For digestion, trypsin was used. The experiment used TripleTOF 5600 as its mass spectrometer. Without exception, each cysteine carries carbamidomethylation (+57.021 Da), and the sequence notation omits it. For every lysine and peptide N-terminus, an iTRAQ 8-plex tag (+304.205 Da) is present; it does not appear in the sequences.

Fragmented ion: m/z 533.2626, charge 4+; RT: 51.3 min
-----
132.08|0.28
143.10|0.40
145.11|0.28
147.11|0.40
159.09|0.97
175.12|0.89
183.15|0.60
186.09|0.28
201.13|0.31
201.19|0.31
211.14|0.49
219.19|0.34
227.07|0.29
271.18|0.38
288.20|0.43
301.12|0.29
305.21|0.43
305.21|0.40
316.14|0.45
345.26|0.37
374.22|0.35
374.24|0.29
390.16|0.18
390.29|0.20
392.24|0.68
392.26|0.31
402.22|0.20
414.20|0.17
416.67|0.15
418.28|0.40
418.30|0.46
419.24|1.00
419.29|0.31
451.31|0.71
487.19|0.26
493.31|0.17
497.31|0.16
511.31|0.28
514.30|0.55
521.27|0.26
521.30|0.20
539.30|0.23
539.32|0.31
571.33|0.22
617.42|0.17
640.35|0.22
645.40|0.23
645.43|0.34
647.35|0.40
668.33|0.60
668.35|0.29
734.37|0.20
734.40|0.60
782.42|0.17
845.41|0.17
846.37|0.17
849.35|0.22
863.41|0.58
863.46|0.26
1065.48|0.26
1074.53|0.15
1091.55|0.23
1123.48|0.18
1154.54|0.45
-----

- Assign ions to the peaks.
  W immonium = 159.09 | y1 = 175.12 | y2-NH3 = 271.18 | y2 = 288.20 | GQD internal = 301.12 | whole tag = 305.21 | b1 = 392.24 | y3-NH3 = 402.22 | GQDI internal = 414.20 | y3 = 419.24 | a2 = 511.31 | b2-H2O = 521.30 | b2 = 539.32 | y5 = 647.35 | b3 = 668.35 | y6 = 734.40 | y7-H2O = 845.41 | y7 = 863.41 | y9-NH3 = 1074.53 | y9 = 1091.55 | b7 = 1154.54

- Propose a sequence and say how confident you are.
  SFEWGQDIESLDMLR (prob. 99%)

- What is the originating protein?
  Stress-response A/B barrel domain-containing protein (Ahy_A08g039458, A0A444Y7G3), residues 37 to 51.

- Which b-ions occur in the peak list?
  b1, b2, b3 and b7.

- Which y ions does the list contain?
  y1, y2, y3, y5, y6, y7 and y9.

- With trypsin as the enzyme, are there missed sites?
  None.